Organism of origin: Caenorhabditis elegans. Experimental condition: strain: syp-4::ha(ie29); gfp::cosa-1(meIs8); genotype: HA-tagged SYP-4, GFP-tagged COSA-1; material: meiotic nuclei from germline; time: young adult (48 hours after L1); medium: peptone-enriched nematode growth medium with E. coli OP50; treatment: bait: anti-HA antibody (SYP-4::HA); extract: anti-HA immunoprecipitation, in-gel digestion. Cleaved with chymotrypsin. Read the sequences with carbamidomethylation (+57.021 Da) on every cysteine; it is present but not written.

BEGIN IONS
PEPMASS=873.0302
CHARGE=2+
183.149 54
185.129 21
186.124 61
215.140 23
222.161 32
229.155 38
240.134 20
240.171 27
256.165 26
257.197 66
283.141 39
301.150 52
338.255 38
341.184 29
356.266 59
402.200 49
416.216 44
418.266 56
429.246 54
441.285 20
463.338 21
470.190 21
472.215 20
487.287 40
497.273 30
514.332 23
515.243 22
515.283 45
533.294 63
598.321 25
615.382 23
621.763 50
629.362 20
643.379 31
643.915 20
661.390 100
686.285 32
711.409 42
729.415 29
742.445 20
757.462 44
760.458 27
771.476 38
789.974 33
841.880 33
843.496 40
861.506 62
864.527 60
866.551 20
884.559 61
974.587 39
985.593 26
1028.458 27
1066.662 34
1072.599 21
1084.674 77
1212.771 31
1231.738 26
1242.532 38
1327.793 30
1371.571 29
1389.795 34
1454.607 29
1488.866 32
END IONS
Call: KKVGTTGVITVKDGKTL (confidence 0.99)
Calculated mass: 1744.0458 Da
Error: +0.0 ppm
Bond coverage: 10 of 16
Source protein: Chaperonin homolog Hsp-60, mitochondrial (hsp-60, P50140)
Species: Caenorhabditis elegans
Neutral mass: 1744.046 Da
Peptide ends: one end was not made by the enzyme
Order not shown by the fragments: G4-T5, G7-V8, G14-L17
Annotated peaks: 661.39: y6; 1084.67: b11; 257.20: b2; 533.29: y5; 861.51: y8; 186.12: int. GK; 884.56: b9; 356.27: b3; 418.27: y4; 429.25: int. KDGK; 301.15: int. KDG; 402.20: int. DGKT; 515.28: y5-H2O; 843.50: y8-H2O; 974.59: y9; 338.26: b3-H2O; 771.48: b8; 1066.66: b11-H2O; 1389.80: y14; 1488.87: y15; 643.38: y6-H2O; 1212.77: b12; 1327.79: b13; 760.46: y7; 240.17: b2-NH3; 1231.74: y12; 615.38: b6; 514.33: b5; 215.14: y2-H2O; 866.55: b9-H2O; 742.45: y7-H2O